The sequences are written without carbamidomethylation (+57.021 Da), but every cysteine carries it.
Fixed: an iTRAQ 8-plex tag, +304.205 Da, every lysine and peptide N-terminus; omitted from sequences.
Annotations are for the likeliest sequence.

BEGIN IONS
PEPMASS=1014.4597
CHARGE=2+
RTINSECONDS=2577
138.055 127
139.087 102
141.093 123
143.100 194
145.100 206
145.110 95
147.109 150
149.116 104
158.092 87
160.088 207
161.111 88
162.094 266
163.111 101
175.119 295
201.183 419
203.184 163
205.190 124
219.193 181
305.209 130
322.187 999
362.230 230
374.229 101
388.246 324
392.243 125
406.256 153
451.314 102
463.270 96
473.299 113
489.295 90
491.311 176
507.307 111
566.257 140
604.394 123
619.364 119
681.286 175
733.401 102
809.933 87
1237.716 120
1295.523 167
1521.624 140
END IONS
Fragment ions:
y1: 175.119
y2: 322.187
y4: 566.257
y5: 681.286
y10: 1295.523
y12: 1521.624
b1: 406.256
b2: 507.307
b4: 733.401
y1-NH3: 158.092
b2-H2O: 489.295
ID: TTPEPCELDDEDFR
Estimated probability: 0.99
Modifications: only the fixed ones | Chemical formula: C78[13C]7H130N21[15N]O33S | Calculated mass: 2026.9097 Da | Precursor mass error: -2.4 ppm | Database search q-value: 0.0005 | Protein match: Monocyte differentiation antigen CD14 (CD14, P08571) | Precursor neutral mass: 2026.905 Da | Termini: one end was not made by the enzyme

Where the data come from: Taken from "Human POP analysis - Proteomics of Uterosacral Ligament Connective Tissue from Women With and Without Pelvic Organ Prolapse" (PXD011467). The analysed material came from Homo sapiens. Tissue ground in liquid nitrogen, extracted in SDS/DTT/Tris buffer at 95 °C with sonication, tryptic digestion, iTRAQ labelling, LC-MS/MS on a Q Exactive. Experimental condition: material: uterosacral ligament connective tissue. Protease used: trypsin. Instrument of acquisition: Q Exactive.